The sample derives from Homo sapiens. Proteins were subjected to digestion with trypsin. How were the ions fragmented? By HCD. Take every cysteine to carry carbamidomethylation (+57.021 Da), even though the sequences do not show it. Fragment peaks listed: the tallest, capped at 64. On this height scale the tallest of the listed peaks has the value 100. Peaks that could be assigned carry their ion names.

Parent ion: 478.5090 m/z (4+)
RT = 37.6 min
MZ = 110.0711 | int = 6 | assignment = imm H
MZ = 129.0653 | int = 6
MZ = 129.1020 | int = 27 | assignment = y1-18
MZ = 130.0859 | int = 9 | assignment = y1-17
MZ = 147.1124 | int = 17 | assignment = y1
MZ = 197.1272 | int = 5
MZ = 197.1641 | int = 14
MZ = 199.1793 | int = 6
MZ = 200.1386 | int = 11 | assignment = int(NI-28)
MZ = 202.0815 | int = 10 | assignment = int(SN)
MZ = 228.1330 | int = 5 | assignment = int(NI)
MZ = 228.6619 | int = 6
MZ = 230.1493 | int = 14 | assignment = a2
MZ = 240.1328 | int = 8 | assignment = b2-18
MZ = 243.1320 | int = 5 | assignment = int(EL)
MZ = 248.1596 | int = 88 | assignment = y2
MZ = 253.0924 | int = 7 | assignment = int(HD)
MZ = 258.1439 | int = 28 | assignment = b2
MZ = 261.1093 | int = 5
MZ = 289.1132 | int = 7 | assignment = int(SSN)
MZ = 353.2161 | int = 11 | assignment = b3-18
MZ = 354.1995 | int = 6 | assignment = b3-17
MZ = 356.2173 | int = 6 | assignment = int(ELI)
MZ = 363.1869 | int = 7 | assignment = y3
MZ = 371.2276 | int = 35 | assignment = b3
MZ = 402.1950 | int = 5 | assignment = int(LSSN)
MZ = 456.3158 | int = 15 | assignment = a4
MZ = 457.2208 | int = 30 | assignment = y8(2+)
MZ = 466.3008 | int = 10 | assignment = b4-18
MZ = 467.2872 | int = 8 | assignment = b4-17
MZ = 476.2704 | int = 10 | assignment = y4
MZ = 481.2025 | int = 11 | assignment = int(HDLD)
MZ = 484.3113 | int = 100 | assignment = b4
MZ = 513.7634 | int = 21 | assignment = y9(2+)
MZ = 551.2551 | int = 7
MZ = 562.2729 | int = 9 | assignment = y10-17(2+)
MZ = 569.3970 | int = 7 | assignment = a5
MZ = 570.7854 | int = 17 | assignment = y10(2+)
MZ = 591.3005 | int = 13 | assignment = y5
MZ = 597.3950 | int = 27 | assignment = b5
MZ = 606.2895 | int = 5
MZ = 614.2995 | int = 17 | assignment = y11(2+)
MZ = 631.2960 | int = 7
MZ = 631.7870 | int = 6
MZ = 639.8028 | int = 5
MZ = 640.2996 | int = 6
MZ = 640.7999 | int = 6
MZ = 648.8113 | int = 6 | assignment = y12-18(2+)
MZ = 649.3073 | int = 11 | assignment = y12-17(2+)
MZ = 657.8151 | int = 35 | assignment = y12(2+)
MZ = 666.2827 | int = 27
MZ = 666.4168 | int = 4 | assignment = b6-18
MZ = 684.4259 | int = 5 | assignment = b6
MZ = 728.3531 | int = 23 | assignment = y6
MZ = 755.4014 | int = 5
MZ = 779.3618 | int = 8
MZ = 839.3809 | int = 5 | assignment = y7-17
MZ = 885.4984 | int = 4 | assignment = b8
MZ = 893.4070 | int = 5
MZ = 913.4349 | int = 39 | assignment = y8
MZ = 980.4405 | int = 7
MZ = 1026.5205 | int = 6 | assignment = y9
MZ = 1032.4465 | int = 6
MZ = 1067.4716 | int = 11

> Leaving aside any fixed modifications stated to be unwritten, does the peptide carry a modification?
No modifications to list.

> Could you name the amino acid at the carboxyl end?
It is lysine (K).

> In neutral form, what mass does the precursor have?
1910.007 Da, which is the difference m/z − 1.00728 multiplied by 4.

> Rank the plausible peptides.
KELILSSNIGQHDLDTK (0.99)